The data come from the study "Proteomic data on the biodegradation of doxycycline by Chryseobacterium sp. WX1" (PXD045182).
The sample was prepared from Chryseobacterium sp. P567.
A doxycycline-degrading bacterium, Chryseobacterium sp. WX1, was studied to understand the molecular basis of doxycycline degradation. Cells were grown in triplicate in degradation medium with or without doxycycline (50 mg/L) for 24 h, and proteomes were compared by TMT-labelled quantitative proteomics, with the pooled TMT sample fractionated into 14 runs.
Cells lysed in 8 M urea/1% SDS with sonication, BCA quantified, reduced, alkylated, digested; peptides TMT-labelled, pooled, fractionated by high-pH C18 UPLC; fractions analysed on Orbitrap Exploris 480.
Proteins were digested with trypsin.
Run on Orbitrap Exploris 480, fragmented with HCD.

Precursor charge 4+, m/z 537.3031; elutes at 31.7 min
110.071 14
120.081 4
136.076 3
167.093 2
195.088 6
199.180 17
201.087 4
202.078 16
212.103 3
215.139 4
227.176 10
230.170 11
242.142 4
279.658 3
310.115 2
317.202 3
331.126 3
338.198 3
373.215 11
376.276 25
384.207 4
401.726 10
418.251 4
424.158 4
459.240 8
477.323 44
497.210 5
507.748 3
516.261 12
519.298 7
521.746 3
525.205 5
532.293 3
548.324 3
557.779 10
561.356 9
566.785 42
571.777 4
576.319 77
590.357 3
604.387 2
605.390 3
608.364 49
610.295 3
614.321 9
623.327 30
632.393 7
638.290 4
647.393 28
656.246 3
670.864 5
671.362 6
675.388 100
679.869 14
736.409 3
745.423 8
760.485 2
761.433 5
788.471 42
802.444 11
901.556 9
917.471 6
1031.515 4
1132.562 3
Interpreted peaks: b5 (675.388), b4 (576.319), y3 (608.364), y2 (477.323), b6 (788.471), y8^2 (566.785), y9^2 (623.327), a5 (647.393), y1 (376.276), internal IL-28 (199.180), y10^2 (679.869), immonium H (110.071), y7^2 (516.261), intact tag (230.170), y5 (802.444), y4^2 (373.215), y8-18^2 (557.779), internal IL (227.176), y5^2 (401.726), y9-18^2 (614.321), b7 (901.556), y4 (745.423), y6^2 (459.240), b3 (519.298), y6 (917.471), y10-17^2 (671.362), internal GH (195.088), y10-18^2 (670.864), internal NDGH (424.158), y7 (1031.515), internal LT (215.139), b2 (418.251), y8 (1132.562), b1 (317.202), y7-17^2 (507.748), y11^2 (736.409), internal TND (331.126), a4 (548.324), y3-18 (590.357), internal GH-28 (167.093), internal DGH (310.115)
Peptide call: [+229.1629]-STTGVILLTNDGHMTK[+229.1629]
Probability: 99%
Modified residues: a TMT 6/10/11-plex tag on the N-terminus and a TMT 6/10/11-plex tag on K16
Elemental formula: C87[13C]8H162N22[15N]2O29S
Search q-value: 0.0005
Measured neutral mass: 2145.183 Da